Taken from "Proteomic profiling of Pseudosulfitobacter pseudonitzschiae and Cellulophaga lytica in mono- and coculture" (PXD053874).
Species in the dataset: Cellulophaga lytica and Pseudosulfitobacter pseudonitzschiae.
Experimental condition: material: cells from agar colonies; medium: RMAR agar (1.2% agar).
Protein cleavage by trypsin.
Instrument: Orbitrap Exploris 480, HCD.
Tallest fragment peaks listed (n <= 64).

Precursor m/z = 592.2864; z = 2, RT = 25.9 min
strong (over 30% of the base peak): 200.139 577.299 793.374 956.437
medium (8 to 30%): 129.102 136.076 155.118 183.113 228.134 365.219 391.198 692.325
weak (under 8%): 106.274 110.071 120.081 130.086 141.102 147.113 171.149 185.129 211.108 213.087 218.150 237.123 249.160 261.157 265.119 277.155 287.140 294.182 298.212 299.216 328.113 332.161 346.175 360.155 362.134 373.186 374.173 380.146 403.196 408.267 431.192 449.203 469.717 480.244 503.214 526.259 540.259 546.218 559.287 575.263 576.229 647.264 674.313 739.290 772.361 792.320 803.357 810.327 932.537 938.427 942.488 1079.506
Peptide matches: {"NLYTDPDFAK": "99%"}
Monoisotopic mass: 1182.5557 Da; Share of listed intensity explained: 83%; Bonds covered: 8 of 9; Protein match: cytochrome-c oxidase (Celly_2050, F0RE97); Observed mass: 1182.558 Da; Stretches of unproven order: N1-L2
Labelled peaks: 120.08 is Imm-F, 129.10 is y1-H2O, 130.09 is y1-NH3, 136.08 is Imm-Y, 147.11 is y1, 200.14 is a2, 211.11 is b2-NH3, 213.09 is internal DP, 218.15 is y2, 228.13 is b2, 237.12 is internal YT-CO, 249.16 is internal LY-CO, 265.12 is internal YT, 277.16 is internal LY, 328.11 is internal DPD, 360.16 is internal PDF, 362.13 is internal YTD-H2O, 365.22 is y3, 373.19 is b3-H2O, 374.17 is b3-NH3, 380.15 is internal YTD, 391.20 is b3, 431.19 is internal PDFA, 469.72 is y8-H2O++, 480.24 is y4, 526.26 is y9-H2O++, 559.29 is y5-H2O, 577.30 is y5, 674.31 is y6-H2O, 692.33 is y6, 793.37 is y7, 938.43 is y8-H2O, 956.44 is y8